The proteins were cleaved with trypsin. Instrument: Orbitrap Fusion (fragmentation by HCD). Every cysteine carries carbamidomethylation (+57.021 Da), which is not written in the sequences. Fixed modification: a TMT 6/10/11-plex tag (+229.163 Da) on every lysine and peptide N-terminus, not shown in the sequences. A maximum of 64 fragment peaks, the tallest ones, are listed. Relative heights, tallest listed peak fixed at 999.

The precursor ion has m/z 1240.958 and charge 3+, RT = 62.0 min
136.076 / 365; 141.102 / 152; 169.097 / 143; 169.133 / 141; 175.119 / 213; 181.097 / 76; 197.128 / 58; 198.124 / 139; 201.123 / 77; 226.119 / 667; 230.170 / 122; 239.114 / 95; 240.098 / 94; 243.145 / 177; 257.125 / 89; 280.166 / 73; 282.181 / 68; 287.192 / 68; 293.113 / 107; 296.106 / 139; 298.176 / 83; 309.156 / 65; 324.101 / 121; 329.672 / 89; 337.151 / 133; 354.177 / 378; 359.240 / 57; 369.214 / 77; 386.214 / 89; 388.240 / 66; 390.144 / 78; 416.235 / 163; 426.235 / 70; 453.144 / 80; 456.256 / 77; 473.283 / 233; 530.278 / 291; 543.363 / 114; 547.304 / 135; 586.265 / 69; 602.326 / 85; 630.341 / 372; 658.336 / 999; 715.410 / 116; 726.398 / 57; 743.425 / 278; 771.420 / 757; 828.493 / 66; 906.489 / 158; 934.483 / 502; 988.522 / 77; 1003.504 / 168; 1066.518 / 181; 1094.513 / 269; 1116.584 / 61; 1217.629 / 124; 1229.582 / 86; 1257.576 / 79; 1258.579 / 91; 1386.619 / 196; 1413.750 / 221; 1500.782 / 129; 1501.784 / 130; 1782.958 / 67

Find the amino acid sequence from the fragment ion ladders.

A neutral mass of 3719.852 Da follows from the precursor at m/z 1240.958 with charge 3+.

y ladder from the C-terminus, baseline water + proton = 19.018:
y1 175.119: +156.101 = R
y3 359.240: +184.121 = a gap, perhaps A + L/I
y4 473.283: +114.043 = N
y5 602.326: +129.043 = E
y6 715.410: +113.084 = L/I
y7 828.493: +113.083 = L/I
y8 988.522: +160.029 = C(+57.02)
y9 1116.584: +128.062 = Q
y10 1217.629: +101.045 = T
y12 1413.750: +196.121 = a gap, perhaps P + V
y13 1500.782: +87.032 = S
Subtracting the last y ion from MH+: 2220.08 = a gap (residues unknown)

The b ladder begins at 1.007 (a proton) and is read from the N-terminus:
b1 287.192: +286.185 = G with the terminal +229.16
b2 416.235: +129.043 = E
b3 530.278: +114.043 = N
b4 658.336: +128.058 = Q
b5 771.420: +113.084 = L/I
b6 934.483: +163.063 = Y
b7 1094.513: +160.030 = C(+57.02)
b8 1257.576: +163.063 = Y
b9 1386.619: +129.043 = E

Across the two ladders, b 1386.619 to the complement of y 1500.782: 834.47 = a gap (residues unknown)

Partial sequence: GENQLYCYE(834.47 Da)S(196.121 Da)TQCLLEN(184.121 Da)R. L is written for L/I.

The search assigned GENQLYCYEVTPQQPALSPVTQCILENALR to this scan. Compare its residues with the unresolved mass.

VTPQQPAL weighs 834.460, for the gap of 834.47.
PV weighs 196.121, for the gap of 196.121.
AL weighs 184.121, for the gap of 184.121.
The peptide's calculated mass is 3719.849 Da.

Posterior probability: 99%
Ions assigned: 175.119 y1, 359.240 y3, 473.283 y4, 602.326 y5, 715.410 y6, 828.493 y7, 988.522 y8, 1116.584 y9, 1217.629 y10, 1413.750 y12, 1500.782 y13, 287.192 b1, 416.235 b2, 530.278 b3, 658.336 b4, 771.420 b5, 934.483 b6, 1094.513 b7, 1257.576 b8, 1386.619 b9, 456.256 y4-17, 388.240 a2, 630.341 a4, 743.425 a5, 906.489 a6, 1066.518 a7, 1229.582 a8, 141.102 internal PA-28, 169.097 internal PA, 169.133 internal PV-28, 197.128 internal PV, 198.124 internal PQ-28, 201.123 internal VT, 226.119 internal PQ, 257.125 internal QQ, 280.166 internal VTP-18, 282.181 internal PAL, 293.113 internal YE, 296.106 internal YC-28, 298.176 internal VTP, 324.101 internal YC, 354.177 internal PQQ, 369.214 internal PALS, 390.144 internal TQC, 426.235 internal VTPQ, 453.144 internal CYE, 586.265 internal PVTQC, 136.076 Y immonium, 230.170 cleaved tag, 1258.579 b8+i, 1501.784 y13+i